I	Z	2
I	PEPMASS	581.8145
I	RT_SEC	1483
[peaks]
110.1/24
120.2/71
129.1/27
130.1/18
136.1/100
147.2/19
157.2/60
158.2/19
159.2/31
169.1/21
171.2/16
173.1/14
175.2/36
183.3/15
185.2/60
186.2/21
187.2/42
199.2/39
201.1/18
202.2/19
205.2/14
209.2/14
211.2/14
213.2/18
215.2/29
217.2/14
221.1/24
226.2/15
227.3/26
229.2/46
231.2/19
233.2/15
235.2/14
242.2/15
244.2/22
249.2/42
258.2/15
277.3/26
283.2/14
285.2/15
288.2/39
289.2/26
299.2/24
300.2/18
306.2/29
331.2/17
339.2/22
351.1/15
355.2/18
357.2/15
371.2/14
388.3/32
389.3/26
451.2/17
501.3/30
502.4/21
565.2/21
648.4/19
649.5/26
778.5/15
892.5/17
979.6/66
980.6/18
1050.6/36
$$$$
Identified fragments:
y1 175.2
y3 331.2
y4 388.3
y5 501.3
y6 648.4
b2 185.2
y4-NH3 371.2
a3 244.2
a2 or y1-H2O 157.2
immonium F 120.2
Match: IASNEFLGGVR, very high, 99%
PTMs: none
Calculated mass: 1161.6142 Da
Mass error: +0.2 ppm
Bond coverage: 6 of 10
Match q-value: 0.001
From protein: Uncharacterized protein LOC408337 isoform X1 (LOC408337, A0A7M7MQ13)
Neutral mass: 1161.614 Da
Stretches of unproven order: I1-A2, S3-E5, G9-V10

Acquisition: The material is from Apis mellifera. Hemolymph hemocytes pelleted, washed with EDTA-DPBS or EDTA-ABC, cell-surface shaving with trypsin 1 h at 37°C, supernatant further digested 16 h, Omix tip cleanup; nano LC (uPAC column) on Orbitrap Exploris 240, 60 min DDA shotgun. The sample: material: hemocytes; extract: cell-surface tryptic shaving peptides. Enzymatic digestion was performed using trypsin. For these measurements the instrument was Orbitrap Exploris 240 and fragmentation was done by HCD. The fragment scans are low resolution (about ±0.5 m/z).